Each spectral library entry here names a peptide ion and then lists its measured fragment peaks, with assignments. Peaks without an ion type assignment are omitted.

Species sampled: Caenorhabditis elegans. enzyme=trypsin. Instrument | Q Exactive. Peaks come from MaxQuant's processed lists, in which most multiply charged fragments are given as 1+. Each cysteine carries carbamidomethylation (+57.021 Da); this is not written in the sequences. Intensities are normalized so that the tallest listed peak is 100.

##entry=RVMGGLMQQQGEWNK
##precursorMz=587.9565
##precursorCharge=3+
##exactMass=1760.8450
  [143.117]=13 int. GL-CO
  [147.113]=15 y1
  [159.091]=14 immonium W
  [171.113]=11 int. GL
  [186.087]=5 int. QG
  [228.134]=9 int. GGL
  [261.155]=11 y2
  [447.231]=11 y3
  [501.260]=10 b5
  [586.352]=22 a6
  [614.345]=100 b6
  [633.293]=25 y5
  [717.387]=5 a7
  [743.352]=6 y6-H2O
  [744.329]=7 y6-NH3
  [745.385]=36 b7
  [761.358]=10 y6
  [873.434]=8 b8
Estimated confidence: 0.99